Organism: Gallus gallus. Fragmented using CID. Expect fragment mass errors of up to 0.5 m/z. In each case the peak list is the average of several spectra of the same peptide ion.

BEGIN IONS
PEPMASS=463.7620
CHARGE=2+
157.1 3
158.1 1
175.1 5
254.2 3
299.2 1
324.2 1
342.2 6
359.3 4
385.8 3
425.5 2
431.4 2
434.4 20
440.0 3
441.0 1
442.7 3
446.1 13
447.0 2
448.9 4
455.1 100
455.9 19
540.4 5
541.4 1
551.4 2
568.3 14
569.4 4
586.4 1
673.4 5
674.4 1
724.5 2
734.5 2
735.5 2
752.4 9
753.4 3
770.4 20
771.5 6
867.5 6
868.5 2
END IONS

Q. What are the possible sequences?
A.
1. RPSNIPSR: 99%

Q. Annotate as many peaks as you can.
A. 157.1 is y1-H2O+ | 175.1 is y1+ | 254.2 is b2+ | 324.2 is b3-NH3+ | 342.2 is y3-NH3+ | 359.3 is y3+ | 385.8 is y7++ | 540.4 is a5+ | 568.3 is b5+ | 569.4 is b5+ 13C | 673.4 is y6+ | 674.4 is y6+ 13C | 734.5 is b7-H2O+ | 752.4 is b7+ | 770.4 is y7+ | 771.5 is y7+ 13C

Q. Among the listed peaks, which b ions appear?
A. b2, b5 and b7.